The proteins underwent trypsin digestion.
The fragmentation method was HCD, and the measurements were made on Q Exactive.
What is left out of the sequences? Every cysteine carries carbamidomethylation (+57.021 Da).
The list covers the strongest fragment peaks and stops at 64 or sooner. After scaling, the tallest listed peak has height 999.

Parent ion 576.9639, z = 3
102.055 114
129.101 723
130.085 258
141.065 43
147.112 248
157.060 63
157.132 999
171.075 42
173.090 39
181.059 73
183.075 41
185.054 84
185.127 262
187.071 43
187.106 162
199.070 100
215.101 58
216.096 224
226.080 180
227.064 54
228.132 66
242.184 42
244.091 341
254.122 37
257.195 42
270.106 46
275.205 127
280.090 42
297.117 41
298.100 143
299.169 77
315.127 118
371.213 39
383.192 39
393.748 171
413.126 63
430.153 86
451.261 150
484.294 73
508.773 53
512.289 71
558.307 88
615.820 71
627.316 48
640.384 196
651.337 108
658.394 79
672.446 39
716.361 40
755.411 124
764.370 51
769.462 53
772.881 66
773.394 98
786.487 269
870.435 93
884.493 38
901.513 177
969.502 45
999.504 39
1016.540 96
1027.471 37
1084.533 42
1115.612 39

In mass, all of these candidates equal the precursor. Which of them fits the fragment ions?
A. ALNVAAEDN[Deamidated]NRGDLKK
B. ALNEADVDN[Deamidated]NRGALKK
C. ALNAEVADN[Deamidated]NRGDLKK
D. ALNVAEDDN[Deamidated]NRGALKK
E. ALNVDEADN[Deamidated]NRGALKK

It is B, ALNEADVDN[Deamidated]NRGALKK. b and y ions matched to peaks: 5 for A, 16 for B, 6 for C, 12 for D and 12 for E.

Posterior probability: 0.99
Labelled peaks: {"a2": 157.132, "y1-H2O": 129.101, "internal NE": 244.091, "y7": 786.487, "b2": 185.127, "y1-NH3": 130.085, "y1": 147.112, "internal NE-CO": 216.096, "internal NE-H2O": 226.080, "y8": 901.513, "y7 2+": 393.748, "internal DV-CO": 187.106, "y8 2+": 451.261, "y2": 275.205, "internal NEA": 315.127, "imm(E)": 102.055, "y12 2+": 651.337, "y9": 1016.540, "y10 2+": 558.307, "internal NEAD": 430.153, "b3": 299.169, "y11 2+": 615.820, "y14 2+": 772.881, "internal LN": 228.132, "internal DV": 215.101, "y9 2+": 508.773, "y7-NH3": 769.462, "y14-NH3 2+": 764.370, "internal AD": 187.071, "internal LK": 242.184, "y2-H2O": 257.195, "internal NEA-H2O": 297.117, "y6": 672.446, "y9-NH3": 999.504, "y10": 1115.612, "y8-NH3": 884.493}